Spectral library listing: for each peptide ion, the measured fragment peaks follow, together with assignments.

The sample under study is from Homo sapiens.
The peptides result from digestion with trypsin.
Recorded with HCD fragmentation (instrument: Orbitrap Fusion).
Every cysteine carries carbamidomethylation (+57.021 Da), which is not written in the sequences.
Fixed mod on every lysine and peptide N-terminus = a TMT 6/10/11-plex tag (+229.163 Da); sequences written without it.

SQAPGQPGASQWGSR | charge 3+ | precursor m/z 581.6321
101.071(2) "Q immonium"
105.050(2)
155.081(14) "PG internal"
159.091(1) "W immonium"
172.108(23)
173.459(6)
175.119(4) "y1"
198.123(1) "QP-CO internal"
216.098(2) "SQ internal"
226.119(7) "QP internal"
230.170(4) "intact tag"
243.145(1)
248.181(3)
255.145(2)
258.653(2)
262.151(1) "y2"
283.140(23) "PGQ internal"
295.140(2)
307.179(3)
313.150(2) "PGAS internal"
317.202(4) "b1"
319.172(7) "y3"
335.689(2)
344.203(1)
417.266(3) "a2"
427.249(2) "b2-H2O"
441.209(3) "PGASQ internal"
445.261(30) "b2"
458.235(1)
464.225(3) "y9-H2O(2+)"
473.231(24) "y9(2+)"
488.225(2) "y4-NH3"
488.303(17) "a3"
499.269(2) "b3-NH3"
505.252(11) "y4"
515.295(4)
516.298(100) "b3"
528.255(2) "y10-H2O(2+)"
605.785(3) "y12-NH3(2+)"
613.353(2) "b4"
633.311(6) "y5"
642.378(2) "a5"
670.373(23) "b5"
687.400(8)
703.321(1) "y6-NH3"
720.344(19) "y6"
770.437(17) "a6"
777.895(5)
791.380(13) "y7"
797.430(1)
798.432(42) "b6"
814.380(2)
830.389(2) "y8-H2O"
831.378(2) "y8-NH3"
848.402(36) "y8"
885.422(1)
927.443(3) "y9-H2O"
928.432(6) "y9-NH3"
945.454(95) "y9"
945.537(1)
1056.489(3) "y10-NH3"
1096.500(1)
1113.506(4) "y11-NH3"
1130.529(2) "y11"
Assignment confidence: 0.99